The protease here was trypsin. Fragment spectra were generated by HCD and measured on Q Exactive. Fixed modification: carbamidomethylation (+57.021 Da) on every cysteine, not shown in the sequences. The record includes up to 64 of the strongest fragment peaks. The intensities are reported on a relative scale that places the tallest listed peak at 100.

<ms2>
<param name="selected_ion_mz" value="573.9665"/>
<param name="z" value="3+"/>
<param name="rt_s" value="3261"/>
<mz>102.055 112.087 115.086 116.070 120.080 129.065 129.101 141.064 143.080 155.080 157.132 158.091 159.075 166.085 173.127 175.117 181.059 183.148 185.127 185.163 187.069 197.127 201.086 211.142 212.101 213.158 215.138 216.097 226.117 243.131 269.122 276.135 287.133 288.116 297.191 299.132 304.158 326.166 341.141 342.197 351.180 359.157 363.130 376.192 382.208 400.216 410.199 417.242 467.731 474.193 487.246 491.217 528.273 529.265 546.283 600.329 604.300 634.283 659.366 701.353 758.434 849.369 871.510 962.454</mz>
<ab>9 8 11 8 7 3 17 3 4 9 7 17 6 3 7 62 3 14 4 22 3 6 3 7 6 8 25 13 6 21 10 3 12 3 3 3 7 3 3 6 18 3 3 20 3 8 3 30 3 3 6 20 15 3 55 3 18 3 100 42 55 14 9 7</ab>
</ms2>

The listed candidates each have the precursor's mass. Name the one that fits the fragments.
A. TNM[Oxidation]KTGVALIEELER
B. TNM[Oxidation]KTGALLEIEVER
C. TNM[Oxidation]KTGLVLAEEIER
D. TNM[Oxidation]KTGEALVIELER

D: TNM[Oxidation]KTGEALVIELER. b and y ions matched: 7 for A, 4 for B, 6 for C and 11 for D.

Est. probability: 0.99
Assigned peaks:
175.12 y1 +R
304.16 y2 +E
417.24 y3 +L
546.28 y4 +E
659.37 y5 +I
758.43 y6 +V
871.51 y7 +L
216.10 b2 +TN
363.13 b3 +M[Oxidation]
849.37 b8
962.45 b9 +L
158.09 y1-NH3
287.13 y2-NH3
400.22 y3-NH3
528.27 y4-H2O
299.13 b3-CH4SO
474.19 b4-NH3
141.06 int TG-H2O
157.13 int AL-CO
159.08 int TG
185.13 int AL
185.16 int LV-CO
187.07 int GE
201.09 int EA
213.16 int LV
215.14 int IE-CO
243.13 int IE
276.14 int M[Oxidation]K
288.12 int TGE
342.20 int VIE
102.06 imm. E
112.09 imm. R-NH3